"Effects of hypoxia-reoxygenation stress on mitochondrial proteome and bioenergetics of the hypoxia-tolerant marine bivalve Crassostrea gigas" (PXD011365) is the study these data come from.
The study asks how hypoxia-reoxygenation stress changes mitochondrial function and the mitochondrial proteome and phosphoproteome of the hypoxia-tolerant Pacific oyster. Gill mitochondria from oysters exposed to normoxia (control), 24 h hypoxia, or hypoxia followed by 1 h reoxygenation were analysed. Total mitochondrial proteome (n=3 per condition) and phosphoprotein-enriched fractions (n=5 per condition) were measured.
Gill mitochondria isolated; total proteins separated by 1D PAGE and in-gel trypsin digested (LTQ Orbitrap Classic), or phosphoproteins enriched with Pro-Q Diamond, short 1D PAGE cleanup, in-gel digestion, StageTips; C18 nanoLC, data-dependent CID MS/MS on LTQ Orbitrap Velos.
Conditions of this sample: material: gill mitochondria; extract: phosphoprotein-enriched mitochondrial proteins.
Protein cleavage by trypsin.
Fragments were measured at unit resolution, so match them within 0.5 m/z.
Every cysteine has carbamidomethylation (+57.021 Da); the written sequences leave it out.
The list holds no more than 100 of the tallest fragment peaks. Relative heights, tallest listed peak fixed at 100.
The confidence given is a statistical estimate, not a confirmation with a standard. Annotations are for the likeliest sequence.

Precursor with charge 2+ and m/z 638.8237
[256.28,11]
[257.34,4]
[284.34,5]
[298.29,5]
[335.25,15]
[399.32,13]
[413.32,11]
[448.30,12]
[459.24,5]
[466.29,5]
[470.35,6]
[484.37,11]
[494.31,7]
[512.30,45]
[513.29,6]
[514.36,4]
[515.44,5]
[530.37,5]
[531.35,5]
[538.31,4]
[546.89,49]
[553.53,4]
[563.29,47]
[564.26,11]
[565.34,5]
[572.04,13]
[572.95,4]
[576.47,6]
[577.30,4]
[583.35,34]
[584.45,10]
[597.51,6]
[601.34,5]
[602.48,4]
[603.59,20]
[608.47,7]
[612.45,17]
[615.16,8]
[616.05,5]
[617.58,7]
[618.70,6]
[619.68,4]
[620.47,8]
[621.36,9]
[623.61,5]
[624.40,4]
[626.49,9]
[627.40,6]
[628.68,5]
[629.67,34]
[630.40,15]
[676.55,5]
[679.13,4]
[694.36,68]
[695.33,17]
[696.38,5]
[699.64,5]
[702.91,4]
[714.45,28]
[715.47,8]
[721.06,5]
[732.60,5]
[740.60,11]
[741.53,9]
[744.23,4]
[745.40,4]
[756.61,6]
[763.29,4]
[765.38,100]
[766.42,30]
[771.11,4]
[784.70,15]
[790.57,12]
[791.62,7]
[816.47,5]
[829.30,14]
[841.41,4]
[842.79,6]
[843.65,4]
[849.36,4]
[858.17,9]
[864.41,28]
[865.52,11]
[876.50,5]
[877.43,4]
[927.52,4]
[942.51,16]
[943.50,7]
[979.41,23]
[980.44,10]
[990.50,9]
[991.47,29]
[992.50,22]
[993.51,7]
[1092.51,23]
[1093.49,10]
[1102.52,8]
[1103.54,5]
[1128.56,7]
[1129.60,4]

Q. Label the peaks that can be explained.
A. b3 at 298.29, y2 at 335.25, b4 at 413.32, y3 at 448.30, a5 at 484.37, b5-H2O at 494.31, b5 at 512.30, b5 isotope at 513.29, y9^2 at 546.89, y4 at 563.29, y4 isotope at 564.26, b6 at 583.35, b6 isotope at 584.45, y10^2 at 603.59, prec-H2O^2 at 629.67, y5 at 694.36, y5 isotope at 695.33, b7 at 714.45, b7 isotope at 715.47, y6 at 765.38, y6 isotope at 766.42, b8 at 829.30, y7 at 864.41, y7 isotope at 865.52, b9 at 942.51, b9 isotope at 943.50, y8 at 979.41, y8 isotope at 980.44, y9 at 1092.51, y9 isotope at 1093.49, b10 at 1102.52, b10 isotope at 1103.54

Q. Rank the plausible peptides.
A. AILDVAMDLCR
P(correct): 99%

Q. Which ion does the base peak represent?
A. That's y6 at m/z 765.38, in other words the last 6 residues (AMDLCR), charge 1+.

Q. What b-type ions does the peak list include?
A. b3, b4, b5, b6, b7, b8, b9 and b10.